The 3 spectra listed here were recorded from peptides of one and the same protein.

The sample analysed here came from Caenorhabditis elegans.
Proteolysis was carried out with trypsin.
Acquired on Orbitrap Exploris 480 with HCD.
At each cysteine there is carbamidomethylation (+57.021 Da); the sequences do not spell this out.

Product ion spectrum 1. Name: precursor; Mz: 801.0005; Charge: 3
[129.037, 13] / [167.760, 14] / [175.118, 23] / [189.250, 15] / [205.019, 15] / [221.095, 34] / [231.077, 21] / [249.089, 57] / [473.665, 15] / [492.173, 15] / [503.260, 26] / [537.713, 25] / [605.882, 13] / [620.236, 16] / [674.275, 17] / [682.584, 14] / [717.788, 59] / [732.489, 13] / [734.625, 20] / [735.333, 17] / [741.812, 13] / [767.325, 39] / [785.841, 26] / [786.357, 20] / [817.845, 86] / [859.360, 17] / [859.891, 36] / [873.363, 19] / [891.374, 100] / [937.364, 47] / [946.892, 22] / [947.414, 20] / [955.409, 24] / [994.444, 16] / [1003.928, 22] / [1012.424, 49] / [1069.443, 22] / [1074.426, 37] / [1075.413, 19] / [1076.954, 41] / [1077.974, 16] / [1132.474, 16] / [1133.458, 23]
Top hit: M[Oxidation]TENQFTVSCLHGDM[Oxidation]DQAER, 99%
Annotated peaks: y(1) at 175.118 | a(2) at 221.095 | b(2)-H2O at 231.077 | b(2) at 249.089 | b(4) at 492.173 | y(4) at 503.260 | y(9)^2 at 537.713 | b(5) at 620.236 | y(11)^2 at 674.275 | y(12)^2 at 717.788 | y(13)^2 at 767.325 | y(14)-CH4SO^2 at 785.841 | y(14)^2 at 817.845 | y(8)-CH4SO at 873.363 | y(15)^2 at 891.374 | y(8) at 937.364 | y(16)-NH3^2 at 946.892 | y(16)^2 at 955.409 | y(17)-NH3^2 at 1003.928 | y(17)^2 at 1012.424 | y(9) at 1074.426 | y(18)^2 at 1076.954

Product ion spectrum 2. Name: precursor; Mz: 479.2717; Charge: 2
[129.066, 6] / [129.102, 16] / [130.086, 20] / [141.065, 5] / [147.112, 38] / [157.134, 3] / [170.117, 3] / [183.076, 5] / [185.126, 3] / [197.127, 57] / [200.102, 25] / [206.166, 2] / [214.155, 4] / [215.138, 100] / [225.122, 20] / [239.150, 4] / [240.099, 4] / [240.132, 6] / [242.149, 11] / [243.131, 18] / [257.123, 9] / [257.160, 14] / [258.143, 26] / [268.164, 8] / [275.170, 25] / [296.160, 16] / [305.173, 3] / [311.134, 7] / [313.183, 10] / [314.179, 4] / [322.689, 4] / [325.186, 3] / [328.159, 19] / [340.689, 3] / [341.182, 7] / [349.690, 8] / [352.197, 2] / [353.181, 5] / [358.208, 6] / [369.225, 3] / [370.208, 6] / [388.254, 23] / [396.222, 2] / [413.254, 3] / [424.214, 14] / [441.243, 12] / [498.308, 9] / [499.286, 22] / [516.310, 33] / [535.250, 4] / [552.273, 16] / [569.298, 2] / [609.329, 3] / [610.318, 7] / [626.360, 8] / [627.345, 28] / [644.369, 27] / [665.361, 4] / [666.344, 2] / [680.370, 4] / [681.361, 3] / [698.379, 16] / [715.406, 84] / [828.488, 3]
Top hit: ELAQQIQK, 99%
Annotated peaks: y(1)-H2O at 129.102 | y(1)-NH3 at 130.086 | y(1) at 147.112 | LA-CO internal at 157.134 | LA internal at 185.126 | AQ internal at 200.102 | QI-CO internal at 214.155 | a(2) at 215.138 | b(2)-H2O at 225.122 | QI internal at 242.149 | b(2) at 243.131 | QQ internal at 257.123 | y(2)-H2O at 257.160 | y(2)-NH3 at 258.143 | y(2) at 275.170 | b(3)-H2O at 296.160 | LAQ internal at 313.183 | y(5)^2 at 322.689 | AQQ internal at 328.159 | y(6)-NH3^2 at 349.690 | y(6)^2 at 358.208 | QQI internal at 370.208 | y(3) at 388.254 | b(4)-H2O at 424.214 | LAQQ internal at 441.243 | y(4)-NH3 at 499.286 | y(4) at 516.310 | b(5)-H2O at 552.273 | y(5)-NH3 at 627.345 | y(5) at 644.369 | b(6)-H2O at 665.361 | b(6)-NH3 at 666.344 | y(6)-NH3 at 698.379 | y(6) at 715.406 | y(7) at 828.488

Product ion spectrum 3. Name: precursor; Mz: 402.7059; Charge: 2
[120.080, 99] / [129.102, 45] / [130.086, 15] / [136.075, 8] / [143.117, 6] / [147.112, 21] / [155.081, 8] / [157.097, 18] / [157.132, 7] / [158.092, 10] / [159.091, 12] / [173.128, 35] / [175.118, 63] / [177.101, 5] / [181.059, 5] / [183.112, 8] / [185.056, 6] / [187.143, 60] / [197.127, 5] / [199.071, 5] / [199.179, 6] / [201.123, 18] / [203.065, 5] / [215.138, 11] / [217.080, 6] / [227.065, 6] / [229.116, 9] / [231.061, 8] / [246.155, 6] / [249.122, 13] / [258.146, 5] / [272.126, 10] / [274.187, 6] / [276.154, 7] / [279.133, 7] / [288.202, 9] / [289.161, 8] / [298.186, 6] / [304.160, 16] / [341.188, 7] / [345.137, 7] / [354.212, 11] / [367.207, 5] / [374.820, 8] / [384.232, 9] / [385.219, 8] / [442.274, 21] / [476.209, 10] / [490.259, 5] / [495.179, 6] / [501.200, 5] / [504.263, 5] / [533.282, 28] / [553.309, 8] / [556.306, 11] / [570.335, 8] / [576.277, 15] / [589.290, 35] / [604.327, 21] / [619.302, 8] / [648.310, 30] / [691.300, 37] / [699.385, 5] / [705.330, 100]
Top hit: VGDMINR, 95%
Annotated peaks: a(2) at 129.102 | b(2) at 157.097 | y(1)-NH3 at 158.092 | y(1) at 175.118 | b(3) at 272.126 | y(2) at 289.161 | y(3)-H2O at 384.232 | y(3)-NH3 at 385.219 | y(4) at 533.282 | y(5) at 648.310 | y(6) at 705.330

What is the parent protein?
Eukaryotic initiation factor 4A (inf-1, P27639).

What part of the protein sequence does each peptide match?
ELAQQIQK (108-115), VGDMINR (158-164), MTENQFTVSCLHGDMDQAER (288-307).

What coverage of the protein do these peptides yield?
That is 35 of 402 residues, so 9%.